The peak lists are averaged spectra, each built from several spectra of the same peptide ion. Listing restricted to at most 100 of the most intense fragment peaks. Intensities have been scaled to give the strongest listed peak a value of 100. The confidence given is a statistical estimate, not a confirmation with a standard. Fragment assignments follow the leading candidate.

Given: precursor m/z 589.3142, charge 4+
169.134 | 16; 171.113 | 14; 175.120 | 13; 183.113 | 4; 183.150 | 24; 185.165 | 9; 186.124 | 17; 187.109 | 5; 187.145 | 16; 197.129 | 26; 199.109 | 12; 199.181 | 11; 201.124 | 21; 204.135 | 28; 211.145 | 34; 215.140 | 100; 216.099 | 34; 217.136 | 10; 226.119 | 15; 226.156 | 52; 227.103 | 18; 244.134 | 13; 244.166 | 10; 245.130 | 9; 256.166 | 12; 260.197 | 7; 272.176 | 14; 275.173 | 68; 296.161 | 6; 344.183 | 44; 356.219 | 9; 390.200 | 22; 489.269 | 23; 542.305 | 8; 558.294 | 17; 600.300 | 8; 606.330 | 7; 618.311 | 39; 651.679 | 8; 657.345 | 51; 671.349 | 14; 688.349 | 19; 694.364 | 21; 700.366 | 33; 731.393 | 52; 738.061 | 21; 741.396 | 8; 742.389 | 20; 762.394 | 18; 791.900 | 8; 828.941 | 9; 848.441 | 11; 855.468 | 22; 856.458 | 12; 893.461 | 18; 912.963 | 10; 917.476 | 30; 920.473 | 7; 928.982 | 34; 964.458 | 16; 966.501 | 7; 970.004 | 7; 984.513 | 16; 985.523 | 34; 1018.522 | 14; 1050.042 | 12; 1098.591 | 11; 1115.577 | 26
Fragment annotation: 171.113: int PT-CO, 186.124: y_2-H2O, 187.109: y_2-NH3, 199.109: int PT, 204.135: y_2, 226.156: int KP, 256.166: b_3, 275.173: y_3, 356.219: int LEL, 390.200: y_4, 489.269: y_5, 542.305: int QREK, 558.294: y_10^2, 600.300: y_6-H2O, 618.311: y_6, 657.345: y_17^3, 700.366: y_18^3, 731.393: y_7, 738.061: y_19^3, 828.941: y_14^2, 893.461: y_15^2, 917.476: y_8, 920.473: y_16-NH3^2, 928.982: y_16^2, 985.523: y_17^2, 1018.522: y_9, 1050.042: y_18^2, 1115.577: y_10
Proposed peptide: AALELAEQREKPTWLEVDAGK (prob. 99%)
Modified residues: none; Elemental formula: C104H168N28O34; Calculated mass: 2353.2278 Da; Matched intensity: 49%; Backbone bonds with an ion: 15 of 20; Protein match: Small ribosomal subunit protein uS4 (rpsD, P0A7V8); Residues: 157-177; Taxon: Escherichia coli; Residues the ladder does not order: Q8-K11, G20-K21

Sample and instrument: Sample organism: Escherichia coli. These are HCD spectra.